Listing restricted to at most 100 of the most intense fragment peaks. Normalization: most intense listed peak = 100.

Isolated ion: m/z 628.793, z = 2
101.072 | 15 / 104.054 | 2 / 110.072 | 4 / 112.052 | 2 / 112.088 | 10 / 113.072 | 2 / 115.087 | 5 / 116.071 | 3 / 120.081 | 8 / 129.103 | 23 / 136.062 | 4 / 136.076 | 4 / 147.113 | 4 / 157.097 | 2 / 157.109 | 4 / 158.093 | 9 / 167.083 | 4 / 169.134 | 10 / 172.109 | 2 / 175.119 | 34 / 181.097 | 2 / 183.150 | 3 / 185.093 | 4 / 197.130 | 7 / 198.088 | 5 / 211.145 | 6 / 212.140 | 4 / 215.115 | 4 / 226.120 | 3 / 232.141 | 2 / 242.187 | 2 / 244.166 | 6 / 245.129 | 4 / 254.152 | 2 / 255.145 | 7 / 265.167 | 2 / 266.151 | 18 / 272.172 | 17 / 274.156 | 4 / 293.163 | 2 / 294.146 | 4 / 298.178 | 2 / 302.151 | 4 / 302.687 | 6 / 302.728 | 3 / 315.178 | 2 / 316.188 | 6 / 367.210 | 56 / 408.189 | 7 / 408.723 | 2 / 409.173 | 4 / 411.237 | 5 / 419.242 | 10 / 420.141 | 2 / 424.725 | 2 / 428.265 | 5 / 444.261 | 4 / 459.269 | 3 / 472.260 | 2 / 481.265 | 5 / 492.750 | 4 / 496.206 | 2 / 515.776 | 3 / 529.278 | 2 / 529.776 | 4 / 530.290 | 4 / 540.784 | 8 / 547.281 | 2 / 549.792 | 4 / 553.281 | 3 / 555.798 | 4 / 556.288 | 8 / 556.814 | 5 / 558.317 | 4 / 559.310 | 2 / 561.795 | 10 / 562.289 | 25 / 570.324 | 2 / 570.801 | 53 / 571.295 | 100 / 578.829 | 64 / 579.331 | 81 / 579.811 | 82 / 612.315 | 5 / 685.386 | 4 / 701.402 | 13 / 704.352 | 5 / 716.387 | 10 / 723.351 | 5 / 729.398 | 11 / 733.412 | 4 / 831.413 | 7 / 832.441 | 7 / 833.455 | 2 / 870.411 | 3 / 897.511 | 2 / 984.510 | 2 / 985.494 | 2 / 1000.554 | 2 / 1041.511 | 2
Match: QS(ph)LDSARFPR - almost certain
Mods: phosphorylation on S2
Elemental formula: C50H82N17O19P
Calculated monoisotopic mass: 1255.5711 Da
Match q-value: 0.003
Protein match: Uncharacterized protein (NCU00521, Q7SCL6)
Residues: 145-154
Species: Neurospora crassa
Precursor neutral mass: 1255.571 Da
Order not shown by the fragments: Q1-S2, S5-R7
Peak labels: a1 = 101.072, immonium R-NH3 = 112.088, immonium F = 120.081, y1-H2O = 157.109, y1-NH3 = 158.093, y1 = 175.119, b2-H3PO4 = 198.088, y2-NH3 = 255.145, y2 = 272.172, y5-NH3 2+ = 315.178, y6 2+ = 367.210, y3 = 419.242, y7 2+ = 424.725, y8-H2O 2+ = 472.260, y8 2+ = 481.265, b9-H3PO4 2+ = 492.750, y9-H3PO4 2+ = 515.776, y4-NH3 = 558.317, precursor-H3PO4 2+ = 579.811, y6-NH3 = 716.387, y6 = 733.412, y7-NH3 = 831.413

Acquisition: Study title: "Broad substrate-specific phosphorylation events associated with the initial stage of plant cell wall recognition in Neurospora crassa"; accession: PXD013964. The biological source of the sample is Neurospora crassa. Digestion enzyme: trypsin. Acquisition was done on Q Exactive.